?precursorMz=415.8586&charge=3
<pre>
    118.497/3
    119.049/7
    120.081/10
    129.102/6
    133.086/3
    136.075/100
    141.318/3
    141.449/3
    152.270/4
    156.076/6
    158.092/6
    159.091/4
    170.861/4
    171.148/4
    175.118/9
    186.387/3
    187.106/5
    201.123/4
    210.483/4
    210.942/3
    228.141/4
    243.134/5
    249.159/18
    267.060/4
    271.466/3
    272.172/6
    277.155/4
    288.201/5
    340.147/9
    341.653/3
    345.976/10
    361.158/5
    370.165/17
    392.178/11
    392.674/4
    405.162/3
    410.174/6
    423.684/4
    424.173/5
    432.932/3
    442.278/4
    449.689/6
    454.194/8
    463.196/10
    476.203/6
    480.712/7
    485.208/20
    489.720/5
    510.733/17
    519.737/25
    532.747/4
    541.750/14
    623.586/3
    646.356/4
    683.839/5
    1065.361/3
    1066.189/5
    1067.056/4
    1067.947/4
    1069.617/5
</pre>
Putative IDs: no confident match
Precursor neutral mass: 1244.554 Da

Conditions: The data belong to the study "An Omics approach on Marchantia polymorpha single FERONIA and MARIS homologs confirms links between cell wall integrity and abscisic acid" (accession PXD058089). The material is from Marchantia polymorpha. Experimental condition: run type: fraction series; material: thallus with rhizoids; pooled conditions: Tak-1, Tak-2, Mpfer-1, Mpmri-1; extract: strong cation exchange fractionation; fraction: SCX fraction 6. The digestion used trypsin. Instrument: Q Exactive Plus (fragmentation by HCD).